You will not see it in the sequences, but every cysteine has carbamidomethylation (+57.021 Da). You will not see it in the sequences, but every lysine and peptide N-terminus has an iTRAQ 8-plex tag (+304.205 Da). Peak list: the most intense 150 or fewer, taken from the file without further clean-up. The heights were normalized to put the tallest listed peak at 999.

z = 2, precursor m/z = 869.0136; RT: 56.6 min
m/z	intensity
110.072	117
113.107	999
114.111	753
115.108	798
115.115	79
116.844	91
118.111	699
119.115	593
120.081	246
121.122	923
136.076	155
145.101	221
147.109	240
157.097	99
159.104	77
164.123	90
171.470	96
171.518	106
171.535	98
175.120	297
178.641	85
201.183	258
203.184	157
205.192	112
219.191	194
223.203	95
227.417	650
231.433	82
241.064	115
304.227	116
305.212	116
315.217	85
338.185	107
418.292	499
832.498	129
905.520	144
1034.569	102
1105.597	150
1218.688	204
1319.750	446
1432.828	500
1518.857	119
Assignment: LTLAELNQVLYR (prob. 99%)
Mods: only the fixed ones | Molecular formula: C72[13C]7H133N20[15N]O22 | Theoretical neutral mass: 1736.0139 Da | Share of listed intensity explained: 64% | Bond coverage: 7 of 11 | Organism: Capra hircus | Observed mass: 1736.013 Da | Order taken from the database: L6-L10
What each peak is:
113.107	reporter ion
114.111	reporter ion
115.108	reporter ion
115.115	reporter ion
118.111	reporter ion
119.115	reporter ion
121.122	reporter ion
136.076	imm Y
175.120	y1
305.212	intact tag
338.185	y2
418.292	b1
832.498	b5
905.520	y7
1034.569	y8
1105.597	y9
1218.688	y10
1319.750	y11

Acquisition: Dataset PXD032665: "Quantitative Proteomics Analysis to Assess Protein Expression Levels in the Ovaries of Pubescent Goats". Origin (species): Capra hircus. Recorded for this sample: strain: Anhui white goat; material: ovary; itraq mix: prepubertal and pubertal ovaries. The peptides come from proteins digested with trypsin. Acquired on Q Exactive HF.